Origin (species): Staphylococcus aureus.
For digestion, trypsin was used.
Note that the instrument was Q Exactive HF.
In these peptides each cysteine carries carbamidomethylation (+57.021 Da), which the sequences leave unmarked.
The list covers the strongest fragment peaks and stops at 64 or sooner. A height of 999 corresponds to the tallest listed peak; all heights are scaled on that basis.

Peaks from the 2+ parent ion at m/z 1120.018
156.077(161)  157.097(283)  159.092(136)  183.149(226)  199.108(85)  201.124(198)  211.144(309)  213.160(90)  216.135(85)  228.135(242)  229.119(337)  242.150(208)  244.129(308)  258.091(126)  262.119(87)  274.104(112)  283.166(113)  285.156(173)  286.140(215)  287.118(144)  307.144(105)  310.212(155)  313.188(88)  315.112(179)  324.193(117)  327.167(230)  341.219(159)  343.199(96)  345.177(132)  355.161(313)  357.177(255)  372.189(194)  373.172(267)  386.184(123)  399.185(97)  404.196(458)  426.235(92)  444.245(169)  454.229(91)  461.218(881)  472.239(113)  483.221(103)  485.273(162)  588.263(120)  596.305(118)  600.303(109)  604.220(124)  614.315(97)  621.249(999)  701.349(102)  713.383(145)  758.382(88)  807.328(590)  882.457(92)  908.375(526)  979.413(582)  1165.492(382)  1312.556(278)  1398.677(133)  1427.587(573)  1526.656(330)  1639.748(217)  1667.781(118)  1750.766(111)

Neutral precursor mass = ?
2238.021 Da, from (m/z − 1.00728) × 2.

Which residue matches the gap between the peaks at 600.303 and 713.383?
The gap comes to 113.080. The residue that fits is leucine or isoleucine (L/I), residue mass 113.084.

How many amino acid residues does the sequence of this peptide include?
It contains 19 residues.

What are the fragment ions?
307.144: y2, 404.196: y3, 461.218: y4, 621.249: y5, 807.328: y6, 908.375: y7, 979.413: y8, 1165.492: y9, 1312.556: y10, 1427.587: y11, 1526.656: y12, 1639.748: y13, 229.119: b2, 373.172: b4, 472.239: b5, 600.303: b6, 713.383: b7, 386.184: y3-18, 604.220: y5-17, 1750.766: y14-17, 355.161: b4-18, 454.229: b5-18, 201.124: a2, 345.177: a4, 444.245: a5, 157.097: internal GV, 213.160: internal LV, 228.135: internal VQ, 242.150: internal QL, 244.129: internal SGV, 258.091: internal PC, 274.104: internal ESG, 285.156: internal GVQ, 315.112: internal CGP, 341.219: internal VQL, 372.189: internal SGVQ, 159.092: immonium W

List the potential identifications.
VESGVQLVDFWATWCGPCK, 98%

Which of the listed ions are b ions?
b2, b4, b5, b6 and b7.

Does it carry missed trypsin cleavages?
There are none.